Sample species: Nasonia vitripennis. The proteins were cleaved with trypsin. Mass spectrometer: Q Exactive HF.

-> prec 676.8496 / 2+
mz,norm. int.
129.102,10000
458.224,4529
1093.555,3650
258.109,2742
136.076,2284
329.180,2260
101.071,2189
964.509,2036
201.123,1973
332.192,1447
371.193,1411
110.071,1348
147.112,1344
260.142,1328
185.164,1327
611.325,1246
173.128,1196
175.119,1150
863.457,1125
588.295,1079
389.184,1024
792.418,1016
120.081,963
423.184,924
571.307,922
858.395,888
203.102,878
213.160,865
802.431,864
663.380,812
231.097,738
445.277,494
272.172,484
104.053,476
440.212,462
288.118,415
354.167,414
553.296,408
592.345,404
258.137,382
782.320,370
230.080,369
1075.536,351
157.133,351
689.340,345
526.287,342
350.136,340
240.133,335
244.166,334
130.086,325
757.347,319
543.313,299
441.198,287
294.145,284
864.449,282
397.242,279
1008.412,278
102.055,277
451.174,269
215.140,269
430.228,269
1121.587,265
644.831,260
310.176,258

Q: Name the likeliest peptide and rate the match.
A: MKETAEAFLGQK (0.99)

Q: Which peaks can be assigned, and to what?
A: 101.071 imm(Q), 102.055 imm(E), 104.053 imm(M), 120.081 imm(F), 129.102 y1-H2O, 130.086 y1-NH3, 147.112 y1, 260.142 b2, 332.192 y3, 389.184 b3, 430.228 internal KETA, 445.277 y4, 592.345 y5, 611.325 y11++, 663.380 y6, 792.418 y7, 863.457 y8, 964.509 y9, 1075.536 y10-H2O, 1093.555 y10
Probably mixed in: TEGYVITPNTEK [z=2] - 231.097 b2, 288.118 b3, 588.295 y5, 689.340 y6, 802.431 y7, 1121.587 y10